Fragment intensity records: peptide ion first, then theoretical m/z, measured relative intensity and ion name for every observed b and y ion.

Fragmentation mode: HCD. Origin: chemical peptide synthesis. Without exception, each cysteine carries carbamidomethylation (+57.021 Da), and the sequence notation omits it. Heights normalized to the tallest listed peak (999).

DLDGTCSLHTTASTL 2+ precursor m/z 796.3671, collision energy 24
picco 132.102: 214 (y1)
picco 229.118: 518 (b2)
picco 233.150: 999 (y2)
picco 320.182: 303 (y3)
picco 344.145: 410 (b3)
picco 401.167: 143 (b4)
picco 502.214: 214 (b5)
picco 636.780: 196 (b12^2)
picco 680.296: 232 (b13^2)
picco 682.312: 161 (y13^2)
picco 730.373: 820 (y7)
picco 930.489: 250 (y9)
picco 1090.520: 446 (y10)
picco 1100.468: 143 (b10)
picco 1191.567: 143 (y11)
picco 1201.515: 178 (b11)
picco 1248.589: 250 (y12)
picco 1272.552: 500 (b12)
picco 1359.584: 214 (b13)
picco 1363.616: 196 (y13)

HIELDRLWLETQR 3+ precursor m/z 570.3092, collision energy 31
picco 175.119: 67 (y1)
picco 251.150: 200 (b2)
picco 382.706: 27 (b6^2)
picco 404.225: 53 (y3)
picco 532.288: 13 (b8^2)
picco 533.268: 40 (y4)
picco 551.312: 133 (y8^2)
picco 608.825: 27 (y9^2)
picco 646.352: 53 (y5)
picco 653.351: 27 (b10^2)
picco 665.367: 133 (y10^2)
picco 729.889: 999 (y11^2)
picco 786.431: 679 (y12^2)
picco 832.431: 40 (y6)
picco 945.515: 27 (y7)

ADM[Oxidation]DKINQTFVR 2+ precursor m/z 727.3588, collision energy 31
picco 175.119: 310 (y1)
picco 187.071: 80 (b2)
picco 274.187: 80 (y2)
picco 334.107: 140 (b3)
picco 421.256: 120 (y3)
picco 449.134: 150 (b4)
picco 503.296: 230 (y8^2)
picco 522.303: 200 (y4)
picco 560.809: 110 (y9^2)
picco 577.229: 70 (b5)
picco 634.327: 430 (y10^2)
picco 650.362: 190 (y5)
picco 690.313: 130 (b6)
picco 691.840: 140 (y11^2)
picco 764.405: 999 (y6)
picco 804.356: 30 (b7)
picco 877.489: 769 (y7)
picco 932.414: 10 (b8)
picco 1005.584: 160 (y8)
picco 1033.462: 10 (b9)
picco 1120.611: 170 (y9)
picco 1180.530: 10 (b10)
picco 1279.599: 30 (b11)

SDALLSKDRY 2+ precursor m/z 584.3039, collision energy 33
picco 182.081: 30 (y1)
picco 203.066: 280 (b2)
picco 274.103: 849 (b3)
picco 334.672: 30 (y5^2)
picco 338.182: 130 (y2)
picco 387.187: 230 (b4)
picco 391.214: 130 (y6^2)
picco 447.756: 130 (y7^2)
picco 453.209: 80 (y3)
picco 483.274: 240 (y8^2)
picco 493.767: 30 (b9^2)
picco 500.271: 30 (b5)
picco 540.788: 60 (y9^2)
picco 581.304: 170 (y4)
picco 668.336: 999 (y5)
picco 781.420: 939 (y6)
picco 830.425: 10 (b8)
picco 894.504: 220 (y7)
picco 965.541: 120 (y8)
picco 1080.568: 10 (y9)

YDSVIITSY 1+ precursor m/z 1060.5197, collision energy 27
picco 182.081: 20 (y1)
picco 269.113: 130 (y2)
picco 279.098: 60 (b2)
picco 366.130: 200 (b3)
picco 370.161: 160 (y3)
picco 465.198: 569 (b4)
picco 483.245: 130 (y4)
picco 578.282: 999 (b5)
picco 596.329: 120 (y5)
picco 691.366: 290 (b6)
picco 792.414: 150 (b7)
picco 879.446: 70 (b8)

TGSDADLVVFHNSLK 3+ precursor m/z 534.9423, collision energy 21
picco 147.113: 20 (y1)
picco 159.076: 330 (b2)
picco 246.108: 80 (b3)
picco 361.135: 40 (b4)
picco 373.203: 30 (y6^2)
picco 422.737: 70 (y7^2)
picco 432.173: 10 (b5)
picco 461.272: 20 (y4)
picco 472.272: 30 (y8^2)
picco 528.814: 80 (y9^2)
picco 547.199: 30 (b6)
picco 571.777: 10 (b11^2)
picco 586.327: 110 (y10^2)
picco 598.331: 50 (y5)
picco 621.846: 180 (y11^2)
picco 660.284: 50 (b7)
picco 679.359: 280 (y12^2)
picco 722.875: 999 (y13^2)
picco 745.399: 120 (y6)
picco 751.386: 569 (y14^2)
picco 759.352: 40 (b8)
picco 844.468: 100 (y7)
picco 858.420: 10 (b9)
picco 943.536: 30 (y8)

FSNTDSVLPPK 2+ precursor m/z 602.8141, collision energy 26
picco 147.113: 40 (y1)
picco 235.108: 180 (b2)
picco 244.166: 120 (y2)
picco 341.218: 999 (y3)
picco 450.198: 60 (b4)
picco 454.302: 100 (y4)
picco 565.225: 40 (b5)
picco 640.403: 100 (y6)
picco 755.430: 180 (y7)
picco 856.477: 130 (y8)
picco 864.410: 40 (b8)
picco 970.520: 370 (y9)
picco 1057.552: 230 (y10)

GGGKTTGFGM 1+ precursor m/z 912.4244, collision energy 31
picco 300.167: 569 (b4)
picco 401.214: 999 (b5)
picco 411.170: 140 (y4)
picco 502.262: 739 (b6)
picco 559.283: 380 (b7)
picco 613.265: 240 (y6)
picco 706.352: 799 (b8)
picco 741.360: 190 (y7)
picco 763.373: 270 (b9)

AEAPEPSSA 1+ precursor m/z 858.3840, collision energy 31
picco 177.087: 50 (y2)
picco 201.087: 90 (b2)
picco 264.119: 50 (y3)
picco 272.124: 150 (b3)
picco 361.172: 999 (y4)
picco 369.177: 50 (b4)
picco 498.219: 90 (b5)
picco 587.267: 240 (y6)
picco 658.304: 100 (y7)

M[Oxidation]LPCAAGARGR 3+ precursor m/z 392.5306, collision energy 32
picco 175.119: 20 (y1)
picco 232.140: 20 (y2)
picco 261.127: 20 (b2)
picco 294.172: 20 (y6^2)
picco 329.691: 80 (y7^2)
picco 409.706: 270 (y8^2)
picco 458.233: 999 (y9^2)
picco 514.775: 30 (y10^2)
picco 516.300: 20 (y5)
picco 587.337: 30 (y6)
picco 658.374: 60 (y7)
picco 818.405: 30 (y8)

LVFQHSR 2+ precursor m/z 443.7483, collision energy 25
picco 175.119: 20 (y1)
picco 213.160: 280 (b2)
picco 262.151: 60 (y2)
picco 264.138: 20 (y4^2)
picco 337.672: 619 (y5^2)
picco 360.228: 20 (b3)
picco 387.206: 280 (y6^2)
picco 399.210: 170 (y3)
picco 527.268: 190 (y4)
picco 625.346: 10 (b5)
picco 674.337: 999 (y5)
picco 773.405: 90 (y6)

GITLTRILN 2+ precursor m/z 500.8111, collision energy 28
picco 133.061: 230 (y1)
picco 171.113: 240 (b2)
picco 246.145: 70 (y2)
picco 272.160: 180 (b3)
picco 321.700: 20 (b6^2)
picco 365.235: 20 (y6^2)
picco 378.242: 30 (b7^2)
picco 415.758: 90 (y7^2)
picco 515.330: 120 (y4)
picco 616.378: 719 (y5)
picco 729.462: 380 (y6)
picco 755.477: 170 (b7)
picco 830.509: 999 (y7)
picco 868.561: 210 (b8)

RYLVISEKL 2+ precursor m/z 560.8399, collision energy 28
picco 132.102: 18 (y1)
picco 260.197: 228 (y2)
picco 389.239: 35 (y3)
picco 433.256: 35 (b3)
picco 476.271: 88 (y4)
picco 495.293: 35 (b8^2)
picco 532.324: 175 (b4)
picco 589.356: 35 (y5)
picco 645.408: 386 (b5)
picco 732.440: 263 (b6)
picco 861.483: 999 (b7)
picco 989.578: 70 (b8)